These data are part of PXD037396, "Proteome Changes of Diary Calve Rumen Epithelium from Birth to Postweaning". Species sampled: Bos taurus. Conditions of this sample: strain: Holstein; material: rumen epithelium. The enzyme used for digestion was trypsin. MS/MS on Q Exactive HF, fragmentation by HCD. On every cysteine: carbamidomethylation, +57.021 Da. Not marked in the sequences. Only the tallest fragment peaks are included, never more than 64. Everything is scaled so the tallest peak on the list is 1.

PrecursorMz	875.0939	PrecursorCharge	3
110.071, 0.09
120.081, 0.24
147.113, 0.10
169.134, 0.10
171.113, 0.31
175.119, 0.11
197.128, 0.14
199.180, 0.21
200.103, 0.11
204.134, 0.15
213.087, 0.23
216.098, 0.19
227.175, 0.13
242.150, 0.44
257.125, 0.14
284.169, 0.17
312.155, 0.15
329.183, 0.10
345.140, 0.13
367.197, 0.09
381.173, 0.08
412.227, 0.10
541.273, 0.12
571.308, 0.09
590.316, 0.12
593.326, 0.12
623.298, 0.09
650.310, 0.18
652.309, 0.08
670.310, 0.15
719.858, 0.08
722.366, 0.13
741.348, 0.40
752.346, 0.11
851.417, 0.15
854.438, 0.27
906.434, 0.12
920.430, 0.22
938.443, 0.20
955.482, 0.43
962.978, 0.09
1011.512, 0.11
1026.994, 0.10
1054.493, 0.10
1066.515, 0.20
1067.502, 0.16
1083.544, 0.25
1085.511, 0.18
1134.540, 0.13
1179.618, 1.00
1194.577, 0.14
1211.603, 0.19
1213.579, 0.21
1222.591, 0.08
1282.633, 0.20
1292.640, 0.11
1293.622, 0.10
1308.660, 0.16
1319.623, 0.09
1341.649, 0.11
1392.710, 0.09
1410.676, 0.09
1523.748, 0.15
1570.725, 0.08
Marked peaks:
imm. H 110.071
imm. F 120.081
y1 147.113
a2 169.134
b2 197.128
QA internal 200.103
PD internal 213.087
QQ internal 257.125
y2 284.169
b3 312.155
PDPA internal 381.173
y3 412.227
y4 541.273
b6 593.326
PDPALE internal 623.298
y5-H2O 652.309
y5 670.310
b7 722.366
y6 741.348
b8 851.417
y7 854.438
b9-H2O 920.430
b9 938.443
y8 955.482
y9-NH3 1066.515
b10-H2O 1067.502
y9 1083.544
b10 1085.511
y10-NH3 1194.577
y10 1211.603
b11 1213.579
y11 1282.633
b12 1341.649
y12-H2O 1392.710
y12 1410.676
Matches:
1. VPDPALEESFQQAQQTLAEEQHK | probable, 90%
2. PVDPALEESFQQAQQTLAEEQHK | outside chance, 5%
These differ by one swap of neighbours.
Elemental formula: C113H175N31O41 | Bonds covered: 19 of 22 | Source protein: Periplakin (PPL, F1N2K8) | Protein's organism: Bos taurus | Measured neutral mass: 2622.260 Da | Order taken from the database: V1-P2, P4-L6
Likely interfering peptide: IISQEPAGTSMFLLSR (2+), giving y1 175.119, b2 227.175, b5 571.308, y11 1179.618, y12 1308.660, y14 1523.748